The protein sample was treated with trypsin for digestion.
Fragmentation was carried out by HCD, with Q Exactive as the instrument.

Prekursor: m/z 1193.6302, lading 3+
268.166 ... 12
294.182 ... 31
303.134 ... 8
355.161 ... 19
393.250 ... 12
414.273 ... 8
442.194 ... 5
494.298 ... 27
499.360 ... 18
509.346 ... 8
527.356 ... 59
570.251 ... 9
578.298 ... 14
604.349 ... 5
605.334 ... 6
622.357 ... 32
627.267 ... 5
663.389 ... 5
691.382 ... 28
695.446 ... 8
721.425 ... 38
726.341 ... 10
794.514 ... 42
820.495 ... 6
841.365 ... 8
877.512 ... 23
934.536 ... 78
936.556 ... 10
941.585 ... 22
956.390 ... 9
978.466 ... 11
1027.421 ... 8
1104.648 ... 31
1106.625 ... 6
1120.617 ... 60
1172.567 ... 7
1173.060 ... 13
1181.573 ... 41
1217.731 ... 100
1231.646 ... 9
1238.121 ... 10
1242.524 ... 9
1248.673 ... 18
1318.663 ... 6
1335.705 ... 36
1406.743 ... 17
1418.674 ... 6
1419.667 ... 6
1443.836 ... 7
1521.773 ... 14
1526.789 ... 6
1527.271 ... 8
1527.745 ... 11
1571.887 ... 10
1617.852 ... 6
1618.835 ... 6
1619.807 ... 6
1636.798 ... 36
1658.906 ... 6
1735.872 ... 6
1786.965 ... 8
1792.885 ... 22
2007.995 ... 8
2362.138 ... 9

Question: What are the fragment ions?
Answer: int(PAV) 268.166, y2 294.182, int(PEQ) 355.161, y3 393.250, b4 414.273, int(PEQS) 442.194, y4 494.298, a5 499.360, b5-H2O 509.346, b5 527.356, int(PEQSQ) 570.251, int(PAVFY) 578.298, y5-H2O 604.349, y5-NH3 605.334, y5 622.357, int(PAVFYL) 691.382, b7 695.446, y6 721.425, b8 794.514, y7 820.495, y8 877.512, y9 934.536, b9 941.585, b10 1104.648, y10 1120.617, y22-H2O++ 1172.567, y22-NH3++ 1173.060, y22++ 1181.573, b11 1217.731, y11-NH3 1231.646, y23++ 1238.121, y11 1248.673, y12 1335.705, y13 1406.743, b13 1443.836, y14 1521.773, b14 1571.887, y15 1636.798, b15 1658.906, y16 1735.872, b16 1786.965, y17 1792.885, y19 2007.995, y22 2362.138

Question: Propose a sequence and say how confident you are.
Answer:
1) KVSVIPAVFYLPEQSQGVDDASQWGGVVQTVFK - 0.99

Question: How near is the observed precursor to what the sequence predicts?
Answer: By calculation the m/z is 1193.6225, which means an error of +6.4 ppm.

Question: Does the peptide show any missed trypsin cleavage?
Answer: Yes; the enzyme missed 1, after K1.

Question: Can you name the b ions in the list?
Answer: b4, b5, b7, b8, b9, b10, b11, b13, b14, b15 and b16.

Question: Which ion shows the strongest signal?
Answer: What appears at m/z 1217.731 is b11, namely the first 11 residues (KVSVIPAVFYL), charge 1+.